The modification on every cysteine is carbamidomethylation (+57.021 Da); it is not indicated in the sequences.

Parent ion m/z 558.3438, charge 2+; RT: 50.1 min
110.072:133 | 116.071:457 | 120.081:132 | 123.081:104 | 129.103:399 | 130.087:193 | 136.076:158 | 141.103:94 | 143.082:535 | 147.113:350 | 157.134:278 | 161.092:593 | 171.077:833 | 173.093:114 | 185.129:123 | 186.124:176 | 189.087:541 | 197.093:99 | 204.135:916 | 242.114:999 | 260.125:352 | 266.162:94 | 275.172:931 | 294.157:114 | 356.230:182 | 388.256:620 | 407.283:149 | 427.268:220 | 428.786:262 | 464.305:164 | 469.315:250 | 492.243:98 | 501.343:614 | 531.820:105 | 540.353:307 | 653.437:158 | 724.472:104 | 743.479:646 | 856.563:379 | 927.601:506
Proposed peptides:
1. STALK[GG]ILAGK - 99%
Mods: a diglycine remnant of ubiquitin on K5; Elemental formula: C49H90N14O15; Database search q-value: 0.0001; Taxon: Homo sapiens
Explained peaks: y1-H2O = 129.103; y1-NH3 = 130.087; y1 = 147.113; internal AL-CO = 157.134; a2 = 161.092; b2-H2O = 171.077; internal TA = 173.093; internal AL = 185.129; y2-H2O = 186.124; b2 = 189.087; y2 = 204.135; b3-H2O = 242.114; b3 = 260.125; y3 = 275.172; internal LK[GG] = 356.230; y4 = 388.256; internal ALK[GG] = 427.268; y7++ = 428.786; y8++ = 464.305; internal LK[GG]I = 469.315; y5 = 501.343; internal ALK[GG]I = 540.353; y6 = 743.479; y7 = 856.563; y8 = 927.601

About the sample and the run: The sample analysed here came from Homo sapiens. Sample details: strain: U2OS; material: cells; treatment: MG132 (proteasome inhibitor); dose: 10 µM; time: 4 h; medium: DMEM with 10% fetal bovine serum; extract: diGly (K-ε-GG) antibody enrichment; fraction: pool P1. Digestion enzyme: trypsin. Fragmentation: HCD; instrument: Q Exactive.